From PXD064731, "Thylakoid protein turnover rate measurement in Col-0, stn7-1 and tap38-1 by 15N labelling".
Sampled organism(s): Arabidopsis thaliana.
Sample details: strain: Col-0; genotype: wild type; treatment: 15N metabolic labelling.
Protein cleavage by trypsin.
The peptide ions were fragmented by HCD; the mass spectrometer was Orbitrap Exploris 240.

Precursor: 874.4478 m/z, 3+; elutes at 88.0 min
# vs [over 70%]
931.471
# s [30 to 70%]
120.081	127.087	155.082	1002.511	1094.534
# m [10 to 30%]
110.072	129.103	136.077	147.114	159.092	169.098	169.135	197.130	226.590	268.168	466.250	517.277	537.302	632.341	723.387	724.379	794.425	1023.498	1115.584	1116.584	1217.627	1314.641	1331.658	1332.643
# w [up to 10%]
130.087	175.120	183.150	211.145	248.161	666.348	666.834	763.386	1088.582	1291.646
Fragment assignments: imm H 110.072 | imm F 120.081 | a2 127.087 | y1-H2O 129.103 | y1-NH3 130.087 | y1 147.114 | b2 155.082 | imm W 159.092 | int. PV-CO 169.135 | int. PL-CO 183.150 | int. PV 197.130 | int. PL 211.145 | y2 248.161 | b3 268.168 | y5 537.302 | b12++ 666.348 | y6 723.387 | y7 794.425 | y9 1023.498 | y10 1094.534 | b11 1217.627 | b12-NH3 1314.641 | b12 1331.658
Hits:
1) GPLENLLDHLDNPVANN[+0.9840]AWAFATK [possible, 50%]
2) GPLENLLDHLDNPVAN[+0.9840]NAWAFATK [possible, 40%]
From protein: Chlorophyll a-b binding protein 3, chloroplastic (LHCB3, Q9S7M0)
Taxon: Arabidopsis thaliana
Neutral mass: 2620.322 Da